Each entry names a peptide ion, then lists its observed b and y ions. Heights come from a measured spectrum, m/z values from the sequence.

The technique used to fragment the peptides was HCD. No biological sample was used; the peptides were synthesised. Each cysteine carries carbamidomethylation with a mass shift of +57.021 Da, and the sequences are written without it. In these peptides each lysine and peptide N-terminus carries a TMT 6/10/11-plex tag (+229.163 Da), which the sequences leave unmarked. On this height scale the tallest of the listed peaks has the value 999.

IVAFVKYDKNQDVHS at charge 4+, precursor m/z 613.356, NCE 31
243.11 190 y2
342.18 150 y3
343.25 20 b1
513.36 20 b3
528.79 30 y7^2
558.88 30 b6^2
584.71 30 b9^3
622.72 20 b10^3
660.43 20 b4
665.41 40 b11^3
697.93 60 b8^2
703.75 999 b12^3
736.77 569 b13^3

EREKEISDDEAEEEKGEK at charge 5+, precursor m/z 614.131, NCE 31
376.28 500 y1
377.56 150 b5^3
415.25 70 b6^3
444.26 90 b7^3
460.30 290 y4^2
482.60 519 b8^3
505.32 180 y2
520.95 999 b9^3
524.82 410 y5^2
562.34 260 y3
563.96 450 b10^3
587.64 420 b11^3
589.35 629 y6^2
630.65 410 b12^3
653.87 529 y7^2
673.67 90 b13^3
689.38 410 y8^2
723.40 110 b8^2
753.91 150 y9^2
780.92 290 b9^2
811.42 170 y10^2
845.44 180 b10^2
912.45 80 y12^2
945.48 100 b12^2

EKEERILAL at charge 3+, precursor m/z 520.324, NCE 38
132.10 620 y1
203.14 637 y2
316.22 34 y3
358.74 224 b2^2
359.21 172 b1
423.26 999 b3^2
487.78 620 b4^2
565.83 86 b5^2
585.41 138 y5
600.88 276 y8^2
622.37 52 b6^2
678.92 69 b7^2
714.45 258 y6
843.49 52 y7
1243.74 34 b6

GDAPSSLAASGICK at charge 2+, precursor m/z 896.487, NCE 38
287.19 70 b1
376.28 210 y1
402.22 999 b2
473.26 300 b3
536.31 250 y2
570.31 40 b4
649.39 40 y3
657.34 50 b5
706.41 110 y4
744.37 110 b6
793.44 130 y5
857.46 90 b7
864.48 110 y6
928.49 100 b8
935.52 90 y7
999.53 60 b9
1048.60 30 y8
1086.56 30 b10
1135.63 20 y9
1143.58 40 b11
1222.67 20 y10
1256.67 20 b12
1319.72 60 y11
1390.76 30 y12

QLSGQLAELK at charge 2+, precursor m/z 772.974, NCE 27
358.23 999 b1
376.28 719 y1
471.31 709 b2
489.36 709 y2
558.34 380 b3
615.37 130 b4
618.40 370 y3
689.44 519 y4
743.42 490 b5
802.52 290 y5
856.51 310 b6
927.55 280 b7
930.58 90 y6
987.60 200 y7
1056.59 430 b8
1074.64 450 y8
1169.67 230 b9
1187.72 390 y9

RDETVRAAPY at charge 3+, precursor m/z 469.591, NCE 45
182.08 61 y1
193.64 204 b1^2
251.15 530 b2^2
279.13 999 y2
315.67 245 b3^2
350.17 41 y3
366.20 306 b4^2
386.27 41 b1
415.73 265 b5^2
493.78 184 b6^2
501.30 122 b2
529.30 102 b7^2
564.82 20 b8^2
577.31 61 y5
630.34 41 b3
676.38 61 y6
731.39 61 b4
777.43 82 y7
830.46 102 b5
906.47 41 y8
1021.49 41 y9

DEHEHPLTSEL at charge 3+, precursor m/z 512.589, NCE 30
132.10 819 y1
261.14 20 y2
345.20 120 b1
370.67 20 b4^2
439.20 759 b5^2
474.24 90 b2
487.73 270 b6^2
544.27 559 b7^2
594.80 330 b8^2
611.30 80 b3
638.31 270 b9^2
702.83 999 b10^2
740.34 210 b4
877.40 509 b5

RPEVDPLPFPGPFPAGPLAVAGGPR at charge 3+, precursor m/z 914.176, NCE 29
306.69 20 b3^2
386.21 20 y4
386.27 50 b1
413.73 599 b5^2
419.25 20 y9^2
447.76 20 y10^2
457.25 60 y5
462.26 70 b6^2
518.80 270 b7^2
531.81 300 y12^2
556.32 50 y6
567.33 230 b8^2
605.34 20 y13^2
612.37 20 b3
627.36 90 y7
640.86 330 b9^2
653.87 60 y14^2
682.38 30 y15^2
689.39 60 b10^2
711.44 20 b4
717.90 170 b11^2
730.90 859 y16^2
740.44 20 y8
766.43 30 b12^2
804.44 40 y17^2
826.46 709 b5
837.49 170 y9
839.96 160 b13^2
852.96 80 y18^2
894.52 260 y10
923.51 20 b6
924.01 30 b15^2
952.52 30 b16^2
958.03 30 y20^2
965.55 160 y11
1036.60 390 b7
1062.61 999 y12
1133.65 20 b8
1209.67 110 y13
1280.72 519 b9
1306.73 180 y14
1363.75 220 y15
1434.79 100 b11
1460.80 420 y16
1607.87 70 y17
1678.92 40 b13
1704.92 70 y18
1915.06 70 y20